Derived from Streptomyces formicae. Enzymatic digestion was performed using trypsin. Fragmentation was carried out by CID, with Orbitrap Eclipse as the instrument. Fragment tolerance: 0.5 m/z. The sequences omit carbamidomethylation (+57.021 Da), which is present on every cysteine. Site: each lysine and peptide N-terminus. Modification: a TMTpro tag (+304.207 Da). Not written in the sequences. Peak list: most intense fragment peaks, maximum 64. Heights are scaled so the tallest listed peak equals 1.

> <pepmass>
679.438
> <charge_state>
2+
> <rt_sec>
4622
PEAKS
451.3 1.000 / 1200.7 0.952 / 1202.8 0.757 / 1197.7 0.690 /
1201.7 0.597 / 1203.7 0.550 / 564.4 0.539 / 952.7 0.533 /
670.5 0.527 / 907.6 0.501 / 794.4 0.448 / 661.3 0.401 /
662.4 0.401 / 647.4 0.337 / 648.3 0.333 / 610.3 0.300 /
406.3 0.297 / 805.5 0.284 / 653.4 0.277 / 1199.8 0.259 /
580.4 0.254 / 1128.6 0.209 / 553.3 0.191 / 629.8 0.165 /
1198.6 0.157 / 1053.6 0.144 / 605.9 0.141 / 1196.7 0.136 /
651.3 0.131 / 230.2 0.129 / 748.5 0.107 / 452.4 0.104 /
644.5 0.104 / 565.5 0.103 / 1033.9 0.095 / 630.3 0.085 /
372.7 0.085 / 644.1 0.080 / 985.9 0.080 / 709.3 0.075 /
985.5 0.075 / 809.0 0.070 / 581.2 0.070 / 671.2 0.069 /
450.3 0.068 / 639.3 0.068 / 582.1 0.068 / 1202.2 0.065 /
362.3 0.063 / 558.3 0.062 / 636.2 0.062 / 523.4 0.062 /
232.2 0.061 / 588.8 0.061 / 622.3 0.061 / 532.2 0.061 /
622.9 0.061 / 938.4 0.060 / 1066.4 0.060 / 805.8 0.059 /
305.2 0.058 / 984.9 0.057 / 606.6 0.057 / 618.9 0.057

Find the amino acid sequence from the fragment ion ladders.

The uncharged mass of the precursor at m/z 679.438 (2+) is 1356.861 Da.

The y ions, taken from the C-terminus, build up from water plus a proton (19.018):
y1 451.3: +432.3 = K(+304.21)
y2 564.4: +113.1 = L/I
y4 748.5: +184.1 = a gap consistent with A + L/I, or P + S
y5 805.5: +57.0 = G
y6 952.7: +147.2 = F
From the final y ion to the whole peptide (MH+): 405.2 = T with the terminal +304.21

b series (read from the N-terminus; start 1.007, a proton):
b1 406.3: +405.3 = T with the terminal +304.21
b2 553.3: +147.0 = F
b3 610.3: +57.0 = G
b5 794.4: +184.1 = a gap consistent with A + L/I, or P + S
b6 907.6: +113.2 = L/I
The gap from the last b ion to the whole peptide (MH+, less water) is 432.3, which corresponds to K(+304.21)

The steps fix TFG[gap 184.1]LK, where a mass stands for residues that they leave open. L = Leu or Ile.

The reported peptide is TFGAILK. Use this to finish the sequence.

184.1 Da is AI, whose residues add up to 184.121.
Whole peptide: calculated 1356.863 Da, measured 1356.861.

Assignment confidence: 0.98
Identified fragments: 451.3 -> y1, 564.4 -> y2, 748.5 -> y4, 805.5 -> y5, 952.7 -> y6, 406.3 -> b1, 553.3 -> b2, 610.3 -> b3, 794.4 -> b5, 907.6 -> b6, 653.4 -> a4, 670.5 -> precursor-H2O²⁺, 452.4 -> y1+i, 565.5 -> y2+i